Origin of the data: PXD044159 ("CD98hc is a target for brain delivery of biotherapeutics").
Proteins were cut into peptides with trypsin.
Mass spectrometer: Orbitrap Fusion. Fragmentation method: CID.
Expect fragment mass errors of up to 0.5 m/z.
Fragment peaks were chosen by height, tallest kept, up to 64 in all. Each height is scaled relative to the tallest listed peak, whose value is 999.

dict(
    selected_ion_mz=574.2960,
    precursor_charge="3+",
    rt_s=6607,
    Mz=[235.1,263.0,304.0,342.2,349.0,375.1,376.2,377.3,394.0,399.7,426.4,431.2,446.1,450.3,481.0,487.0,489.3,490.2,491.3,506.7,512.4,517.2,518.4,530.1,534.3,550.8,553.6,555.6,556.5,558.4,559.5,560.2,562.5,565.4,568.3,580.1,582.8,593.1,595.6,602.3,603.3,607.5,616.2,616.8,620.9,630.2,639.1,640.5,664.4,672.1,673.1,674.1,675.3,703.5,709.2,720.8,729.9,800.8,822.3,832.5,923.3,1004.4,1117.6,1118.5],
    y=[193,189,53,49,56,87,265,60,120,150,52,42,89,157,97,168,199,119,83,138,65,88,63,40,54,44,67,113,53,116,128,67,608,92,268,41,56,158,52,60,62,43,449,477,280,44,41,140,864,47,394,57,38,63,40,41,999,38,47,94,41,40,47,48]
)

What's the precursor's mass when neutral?
Result 1719.866 Da; calc: (m/z − 1.00728) × 3.

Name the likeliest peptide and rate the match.
DFMSVELTDGHIK(+229.16)
Estimated confidence: very strong, 99%

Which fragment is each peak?
729.9,y11 2+
664.4,y10 2+
562.5,y8-H2O 2+
616.8,b11 2+
673.1,b12 2+
620.9,y9 2+
568.3,prec-H2O 3+
376.2,y1
489.3,y2
235.1,a2
263.0,b2
487.0,y11 3+
450.3,y6 2+
399.7,y5 2+
506.7,y7 2+
394.0,b3
481.0,b4
377.3,y1 13C
342.2,y4 2+
822.3,b7
580.1,b5
923.3,b8
709.2,b6

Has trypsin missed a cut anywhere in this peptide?
No, none.

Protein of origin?
Laminin subunit alpha-2 (LAMA2, P24043), residues 2387 to 2399.

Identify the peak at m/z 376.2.
m/z 376.2 represents y1, namely the last residue (K), charge 1+.

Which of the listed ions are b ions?
b2, b3, b4, b5, b6, b7, b8, b11 and b12.